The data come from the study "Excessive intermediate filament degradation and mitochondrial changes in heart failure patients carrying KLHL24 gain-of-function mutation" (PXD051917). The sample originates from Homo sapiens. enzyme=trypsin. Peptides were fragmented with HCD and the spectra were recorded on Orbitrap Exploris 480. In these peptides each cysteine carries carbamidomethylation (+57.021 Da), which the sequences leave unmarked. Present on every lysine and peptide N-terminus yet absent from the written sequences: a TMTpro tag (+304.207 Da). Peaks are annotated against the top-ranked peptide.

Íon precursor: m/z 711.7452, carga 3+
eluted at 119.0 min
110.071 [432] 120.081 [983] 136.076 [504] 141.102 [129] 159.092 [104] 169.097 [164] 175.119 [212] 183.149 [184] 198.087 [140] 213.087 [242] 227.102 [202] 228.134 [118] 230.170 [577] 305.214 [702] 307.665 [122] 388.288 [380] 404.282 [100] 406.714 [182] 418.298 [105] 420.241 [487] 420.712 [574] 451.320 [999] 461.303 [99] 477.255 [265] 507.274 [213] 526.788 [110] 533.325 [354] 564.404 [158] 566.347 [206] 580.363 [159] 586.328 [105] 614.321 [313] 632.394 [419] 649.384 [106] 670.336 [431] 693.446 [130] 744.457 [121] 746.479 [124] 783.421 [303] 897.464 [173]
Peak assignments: 451.320: y1 | 580.363: y2 | 693.446: y3 | 420.241: b1 | 614.321: b3 | 307.665: b3(2+) | 420.712: b5(2+) | 526.788: b7(2+) | 586.328: a3 | 227.102: internal-PE | 228.134: internal-VQ | 110.071: imm H | 120.081: imm F | 305.214: whole tag
Proposed sequence: N(deam)GHPEIVQFLLEK
Match confidence: 99%
Alternatives: none
PTMs: deamidation on N1
Molecular formula: C86[13C]14H159N19[15N]4O27
Theoretical neutral mass: 2132.2127 Da
Share of listed intensity explained: 48%
Observed mass: 2132.214 Da